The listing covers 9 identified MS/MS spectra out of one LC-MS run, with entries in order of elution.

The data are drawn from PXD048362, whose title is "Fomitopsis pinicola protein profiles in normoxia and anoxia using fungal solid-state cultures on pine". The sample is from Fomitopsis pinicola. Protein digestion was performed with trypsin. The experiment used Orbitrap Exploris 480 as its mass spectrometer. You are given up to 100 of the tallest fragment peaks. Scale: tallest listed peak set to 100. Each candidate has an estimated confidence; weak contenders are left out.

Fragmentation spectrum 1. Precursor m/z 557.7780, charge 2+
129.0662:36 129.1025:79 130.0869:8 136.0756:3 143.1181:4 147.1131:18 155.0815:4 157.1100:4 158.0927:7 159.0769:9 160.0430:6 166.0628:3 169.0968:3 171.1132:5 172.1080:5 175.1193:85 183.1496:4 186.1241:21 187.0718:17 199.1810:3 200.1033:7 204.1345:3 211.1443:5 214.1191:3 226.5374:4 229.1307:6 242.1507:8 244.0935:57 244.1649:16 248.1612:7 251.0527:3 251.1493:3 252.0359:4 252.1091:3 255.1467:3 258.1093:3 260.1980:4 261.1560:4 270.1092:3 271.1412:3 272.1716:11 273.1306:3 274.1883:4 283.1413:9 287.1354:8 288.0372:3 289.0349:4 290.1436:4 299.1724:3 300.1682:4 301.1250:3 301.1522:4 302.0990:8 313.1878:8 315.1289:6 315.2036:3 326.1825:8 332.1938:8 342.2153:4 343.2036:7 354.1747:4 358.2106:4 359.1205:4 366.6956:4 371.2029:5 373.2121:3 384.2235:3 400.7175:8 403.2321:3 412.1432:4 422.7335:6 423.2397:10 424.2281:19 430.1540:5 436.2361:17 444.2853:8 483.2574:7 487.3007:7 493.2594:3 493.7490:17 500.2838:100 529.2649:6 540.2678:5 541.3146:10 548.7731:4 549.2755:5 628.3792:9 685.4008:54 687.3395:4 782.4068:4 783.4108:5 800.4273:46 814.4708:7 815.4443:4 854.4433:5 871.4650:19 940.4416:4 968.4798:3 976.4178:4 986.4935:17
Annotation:
| m/z | ion |
|---|---|
| 175.1193 | y1 +R |
| 290.1436 | y2 +D |
| 403.2321 | y3 +L |
| 500.2838 | y4 +P |
| 628.3792 | y5 +K |
| 685.4008 | y6 +G |
| 343.2036 | y6²⁺ |
| 800.4273 | y7 +D |
| 400.7175 | y7²⁺ |
| 871.4650 | y8 +A |
| 436.2361 | y8²⁺ |
| 986.4935 | y9 +D |
| 493.7490 | y9²⁺ |
| 529.2649 | y10²⁺ +A |
| 129.0662 | b2 +GA |
| 244.0935 | b3 +D |
| 315.1289 | b4 +A |
| 430.1540 | b5 +D |
| 940.4416 | b10 |
| 157.1100 | y1-H2O |
| 158.0927 | y1-NH3 |
| 483.2574 | y4-NH3 |
| 854.4433 | y8-NH3 |
| 968.4798 | y9-H2O |
| 412.1432 | b5-H2O |
| 287.1354 | a4 |
| 548.7731 | prec-H2O²⁺ |
| 159.0769 | internal AD-CO |
| 183.1496 | internal PL-CO |
| 186.1241 | internal GK |
| 187.0718 | internal AD |
| 211.1443 | internal PL |
| 258.1093 | internal ADA |
| 301.1522 | internal DGK |
| 302.0990 | internal DAD |
| 359.1205 | internal DADG |
| 549.2755 | prec-H2O²⁺ iso1 |
Interpretation: GADADGKPLDR [99%]
Modified residues: none
Molecular formula: C45H75N15O18
Theoretical neutral mass: 1113.5415 Da
Bond coverage: 10 of 10
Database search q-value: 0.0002
Measured neutral mass: 1113.541 Da
Order not fixed by the main ion series: none

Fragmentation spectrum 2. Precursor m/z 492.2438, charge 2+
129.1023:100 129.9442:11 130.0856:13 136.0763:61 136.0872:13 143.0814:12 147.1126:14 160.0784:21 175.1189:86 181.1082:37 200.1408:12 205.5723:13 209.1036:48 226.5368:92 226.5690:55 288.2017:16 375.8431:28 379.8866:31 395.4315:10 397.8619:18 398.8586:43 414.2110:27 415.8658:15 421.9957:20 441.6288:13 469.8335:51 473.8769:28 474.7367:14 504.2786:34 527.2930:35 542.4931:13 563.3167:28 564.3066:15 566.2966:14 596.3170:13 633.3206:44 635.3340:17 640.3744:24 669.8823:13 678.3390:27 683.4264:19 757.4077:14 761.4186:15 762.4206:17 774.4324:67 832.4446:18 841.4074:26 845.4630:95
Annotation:
| m/z | ion |
|---|---|
| 175.1189 | y1 +R |
| 288.2017 | y2 +I |
| 563.3167 | y5 +TSS |
| 678.3390 | y6 +D |
| 841.4074 | y7 +Y |
| 143.0814 | b2 +AA |
| 136.0763 | Imm-Y |
Interpretation: AAYDTSSIR [98%]
Modified residues: none
Molecular formula: C41H66N12O16
Theoretical neutral mass: 982.4720 Da
Bond coverage: 5 of 8
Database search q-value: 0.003
Measured neutral mass: 982.473 Da
Order not fixed by the main ion series: T5-S7
Looks chimeric with: RQELLAKEESLR, charge 3, m/z 491.28; its peaks: b3 414.2110, y4 504.2786, b4 527.2930, y5 633.3206, b5 640.3744, y6 761.4186

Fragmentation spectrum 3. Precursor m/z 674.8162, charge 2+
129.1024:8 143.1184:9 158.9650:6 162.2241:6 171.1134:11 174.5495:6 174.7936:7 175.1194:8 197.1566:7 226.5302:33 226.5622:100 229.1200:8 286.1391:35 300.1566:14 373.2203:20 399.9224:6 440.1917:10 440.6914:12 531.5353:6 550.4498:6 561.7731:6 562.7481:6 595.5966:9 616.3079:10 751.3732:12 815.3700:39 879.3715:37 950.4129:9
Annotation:
| m/z | ion |
|---|---|
| 175.1194 | y1 +R |
| 373.2203 | y3 +PT |
| 879.3715 | y7 |
| 440.1917 | y7²⁺ |
| 950.4129 | y8 +A |
| 171.1134 | b2 +VA |
| 286.1391 | b3 +D |
| 815.3700 | y7-CH4SO |
| 143.1184 | a2 |
| 300.1566 | internal ADL |
Interpretation: VADLAPM[Oxidation]M[Oxidation]DPTR [99%]
Modified residues: oxidation on M7 and oxidation on M8
Molecular formula: C55H93N15O20S2
Theoretical neutral mass: 1347.6163 Da
Bond coverage: 6 of 11
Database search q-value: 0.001
Measured neutral mass: 1347.618 Da
Order not fixed by the main ion series: V1-A2, P6-D9, P10-T11

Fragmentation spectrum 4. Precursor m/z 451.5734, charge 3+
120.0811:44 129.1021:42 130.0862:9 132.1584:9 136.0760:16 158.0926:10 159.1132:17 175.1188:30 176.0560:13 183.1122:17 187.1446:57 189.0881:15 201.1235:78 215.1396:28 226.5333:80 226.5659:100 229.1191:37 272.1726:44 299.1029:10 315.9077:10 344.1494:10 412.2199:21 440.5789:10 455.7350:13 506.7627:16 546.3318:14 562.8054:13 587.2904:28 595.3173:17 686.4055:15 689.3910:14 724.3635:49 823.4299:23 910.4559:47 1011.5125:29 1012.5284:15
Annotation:
| m/z | ion |
|---|---|
| 175.1188 | y1 +R |
| 595.3173 | y4 +EYK |
| 724.3635 | y5 +E |
| 823.4299 | y6 +V |
| 412.2199 | y6²⁺ |
| 910.4559 | y7 +S |
| 455.7350 | y7²⁺ |
| 1011.5125 | y8 +T |
| 562.8054 | y9²⁺ +I |
| 229.1191 | b2 +LD |
| 158.0926 | y1-NH3 |
| 201.1235 | a2 |
| 136.0760 | Imm-Y |
Interpretation: LDITSVEEYKR [99%]
Modified residues: none
Molecular formula: C59H97N15O21
Theoretical neutral mass: 1351.6983 Da
Bond coverage: 7 of 10
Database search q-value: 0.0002
Measured neutral mass: 1351.698 Da
Order not fixed by the main ion series: L1-D2, E8-K10

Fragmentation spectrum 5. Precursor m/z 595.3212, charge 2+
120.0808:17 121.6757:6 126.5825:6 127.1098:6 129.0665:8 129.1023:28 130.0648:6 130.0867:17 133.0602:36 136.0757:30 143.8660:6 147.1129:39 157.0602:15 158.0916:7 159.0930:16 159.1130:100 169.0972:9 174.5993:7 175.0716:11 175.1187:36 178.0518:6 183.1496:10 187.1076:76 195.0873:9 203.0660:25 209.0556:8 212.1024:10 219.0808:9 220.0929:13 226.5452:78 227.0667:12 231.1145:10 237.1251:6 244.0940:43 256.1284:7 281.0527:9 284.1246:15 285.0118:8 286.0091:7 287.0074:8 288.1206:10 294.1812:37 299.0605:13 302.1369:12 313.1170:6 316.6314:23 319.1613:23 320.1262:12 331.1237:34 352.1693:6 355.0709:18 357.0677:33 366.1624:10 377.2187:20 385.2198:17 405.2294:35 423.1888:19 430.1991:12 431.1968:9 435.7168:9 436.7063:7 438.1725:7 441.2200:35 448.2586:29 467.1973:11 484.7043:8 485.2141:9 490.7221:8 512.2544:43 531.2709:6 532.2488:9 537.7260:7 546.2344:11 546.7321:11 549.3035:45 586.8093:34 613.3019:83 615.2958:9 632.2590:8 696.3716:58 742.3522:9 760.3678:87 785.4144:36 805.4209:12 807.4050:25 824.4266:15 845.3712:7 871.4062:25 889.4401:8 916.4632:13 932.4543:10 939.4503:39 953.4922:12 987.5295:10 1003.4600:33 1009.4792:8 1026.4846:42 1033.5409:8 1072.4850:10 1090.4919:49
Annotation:
| m/z | ion |
|---|---|
| 175.1187 | y1 +R |
| 405.2294 | y3 +MV |
| 805.4209 | y7 |
| 1033.5409 | y9 +ID |
| 385.2198 | b3 +RID |
| 785.4144 | b7 |
| 916.4632 | b8 +M |
| 158.0916 | y1-NH3 |
| 586.8093 | prec-NH3²⁺ |
Interpretation: RIDALTDMVR [90%]
Modified residues: none
Molecular formula: C49H88N16O16S
Theoretical neutral mass: 1188.6285 Da
Bond coverage: 5 of 9
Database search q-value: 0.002
Measured neutral mass: 1188.628 Da
Order not fixed by the main ion series: I2-D3, A4-D7
Looks chimeric with: VSDQFTAM[Oxidation]FK, charge 2, m/z 595.28; its peaks: y1 147.1129, b2 187.1076, y2 294.1812, b3 302.1369, y3 441.2200, y4 512.2544, y5 613.3019, y6 760.3678, y8 1003.4600, y9 1090.4919

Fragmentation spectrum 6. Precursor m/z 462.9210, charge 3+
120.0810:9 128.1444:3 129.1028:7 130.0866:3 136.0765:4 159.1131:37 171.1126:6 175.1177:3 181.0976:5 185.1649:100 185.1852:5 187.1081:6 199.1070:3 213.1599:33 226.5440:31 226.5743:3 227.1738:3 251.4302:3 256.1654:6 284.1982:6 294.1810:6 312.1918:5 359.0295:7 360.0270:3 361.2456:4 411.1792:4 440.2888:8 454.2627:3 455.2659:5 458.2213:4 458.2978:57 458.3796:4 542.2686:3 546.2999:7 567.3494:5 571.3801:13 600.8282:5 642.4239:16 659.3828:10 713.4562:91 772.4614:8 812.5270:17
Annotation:
| m/z | ion |
|---|---|
| 175.1177 | y1 +R |
| 546.2999 | y6 |
| 659.3828 | y7 +L |
| 772.4614 | y8 +L |
| 455.2659 | y9²⁺ +H |
| 600.8282 | y12²⁺ +GFS |
| 187.1081 | b2 +SV |
| 159.1131 | a2 |
| 120.0810 | Imm-F |
Interpretation: SVGFSHLLGGTVGR [90%]
Modified residues: none
Molecular formula: C61H99N19O18
Theoretical neutral mass: 1385.7415 Da
Bond coverage: 6 of 13
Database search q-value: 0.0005
Measured neutral mass: 1385.741 Da
Order not fixed by the main ion series: S1-V2, G3-S5, G9-G13

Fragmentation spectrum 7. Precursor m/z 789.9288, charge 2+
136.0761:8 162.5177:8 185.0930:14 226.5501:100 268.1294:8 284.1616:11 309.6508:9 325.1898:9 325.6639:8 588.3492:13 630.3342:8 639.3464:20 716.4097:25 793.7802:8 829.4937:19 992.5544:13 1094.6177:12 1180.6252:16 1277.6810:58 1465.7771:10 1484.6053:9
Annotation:
| m/z | ion |
|---|---|
| 588.3492 | y5 |
| 716.4097 | y6 +Q |
| 829.4937 | y7 +I |
| 992.5544 | y8 +Y |
| 1180.6252 | y10 +ST |
| 1277.6810 | y11 +P |
| 639.3464 | y11²⁺ |
| 630.3342 | y11-H2O²⁺ |
| 284.1616 | b3-H2O |
| 185.0930 | internal PS |
| 136.0761 | Imm-Y |
Interpretation: TSIPSTYIQAIQTR [90%]
Modified residues: none
Molecular formula: C69H115N19O23
Theoretical neutral mass: 1577.8413 Da
Bond coverage: 6 of 13
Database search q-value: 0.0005
Measured neutral mass: 1577.843 Da
Order not fixed by the main ion series: T1-I3, S5-T6, A10-R14

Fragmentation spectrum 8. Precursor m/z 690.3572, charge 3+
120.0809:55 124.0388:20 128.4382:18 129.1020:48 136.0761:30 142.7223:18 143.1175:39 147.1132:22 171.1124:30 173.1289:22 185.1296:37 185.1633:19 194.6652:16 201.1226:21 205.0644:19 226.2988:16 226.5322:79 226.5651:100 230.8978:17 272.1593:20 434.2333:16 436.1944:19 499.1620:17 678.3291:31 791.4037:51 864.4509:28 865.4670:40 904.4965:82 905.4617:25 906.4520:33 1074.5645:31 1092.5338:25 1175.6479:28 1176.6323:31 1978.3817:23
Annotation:
| m/z | ion |
|---|---|
| 147.1132 | y1 +K |
| 864.4509 | y6 |
| 171.1124 | b2 +GL |
| 1092.5338 | b11 |
| 129.1020 | y1-H2O |
| 1074.5645 | y8-H2O |
| 143.1175 | a2 |
| 120.0809 | Imm-F |
Interpretation: GLGLHEGEIADIFNRWNK [90%]
Modified residues: none
Molecular formula: C93H141N27O27
Theoretical neutral mass: 2068.0490 Da
Bond coverage: 4 of 17
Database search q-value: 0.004
Measured neutral mass: 2068.050 Da
Order not fixed by the main ion series: G1-L2, G3-D11, F13-N17

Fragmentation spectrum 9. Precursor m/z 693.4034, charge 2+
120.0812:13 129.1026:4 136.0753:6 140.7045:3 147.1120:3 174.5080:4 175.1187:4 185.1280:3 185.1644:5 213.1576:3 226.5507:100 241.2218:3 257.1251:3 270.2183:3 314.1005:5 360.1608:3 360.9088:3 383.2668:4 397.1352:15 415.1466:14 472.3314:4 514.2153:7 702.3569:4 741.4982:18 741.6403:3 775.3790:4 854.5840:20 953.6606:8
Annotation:
| m/z | ion |
|---|---|
| 175.1187 | y1 +R |
| 472.3314 | y4 +LIA |
| 741.4982 | y7 +GIV |
| 854.5840 | y8 +I |
| 953.6606 | y9 +V |
| 314.1005 | b3-H2O |
| 415.1466 | b4-H2O |
| 514.2153 | b5-H2O |
| 383.2668 | internal VIGI |
Interpretation: [Acetyl]-SDSTVIGIVLIAR [90%]
Modified residues: acetylation on the N-terminus
Molecular formula: C61H108N16O20
Theoretical neutral mass: 1384.7926 Da
Bond coverage: 5 of 12
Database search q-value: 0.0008
Measured neutral mass: 1384.792 Da
Order not fixed by the main ion series: S1-T4, G7-V9, L10-A12